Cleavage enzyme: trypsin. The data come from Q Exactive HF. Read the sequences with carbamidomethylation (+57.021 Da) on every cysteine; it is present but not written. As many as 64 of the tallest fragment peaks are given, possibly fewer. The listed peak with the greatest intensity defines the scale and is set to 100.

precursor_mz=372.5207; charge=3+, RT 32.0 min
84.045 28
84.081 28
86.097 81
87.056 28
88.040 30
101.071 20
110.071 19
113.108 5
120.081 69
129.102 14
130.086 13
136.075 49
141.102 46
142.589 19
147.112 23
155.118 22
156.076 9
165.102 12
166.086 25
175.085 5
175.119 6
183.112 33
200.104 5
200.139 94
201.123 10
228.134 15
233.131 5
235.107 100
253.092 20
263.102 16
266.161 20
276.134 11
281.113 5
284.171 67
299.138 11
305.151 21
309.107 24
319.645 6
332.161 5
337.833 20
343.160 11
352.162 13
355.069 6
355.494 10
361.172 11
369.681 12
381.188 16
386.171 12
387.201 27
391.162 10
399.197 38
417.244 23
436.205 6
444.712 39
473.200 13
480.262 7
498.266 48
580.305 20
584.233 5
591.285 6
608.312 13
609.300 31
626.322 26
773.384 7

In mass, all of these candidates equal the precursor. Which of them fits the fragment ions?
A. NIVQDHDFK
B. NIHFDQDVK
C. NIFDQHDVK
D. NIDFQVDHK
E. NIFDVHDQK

NIDFQVDHK, labeled D. b and y ions matched to peaks: 3 for A, 3 for B, 5 for C, 11 for D and 4 for E.

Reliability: high, 99%
Interpreted peaks:
m/z 235.11: int. DF-CO
m/z 200.14: a(2)
m/z 86.10: Imm-L/I
m/z 120.08: Imm-F
m/z 284.17: y(2)
m/z 498.27: y(4)
m/z 444.71: y(7)++
m/z 399.20: y(3)
m/z 609.30: y(5)-NH3
m/z 88.04: Imm-D
m/z 87.06: a(1)
m/z 84.08: Imm-K-NH3
m/z 84.05: Imm-Q-NH3
m/z 387.20: y(6)++
m/z 626.32: y(5)
m/z 147.11: y(1)
m/z 305.15: y(5)-NH3++
m/z 253.09: int. DH
m/z 266.16: y(2)-H2O
m/z 101.07: Imm-Q
m/z 142.59: y(2)++
m/z 110.07: Imm-H
m/z 381.19: y(3)-H2O
m/z 263.10: int. DF
m/z 228.13: b(2)
m/z 129.10: y(1)-H2O
m/z 130.09: y(1)-NH3
m/z 608.31: y(5)-H2O
m/z 473.20: b(4)-NH3
m/z 352.16: int. VDH
m/z 276.13: int. FQ
m/z 343.16: b(3)
m/z 391.16: int. DFQ
m/z 200.10: y(3)++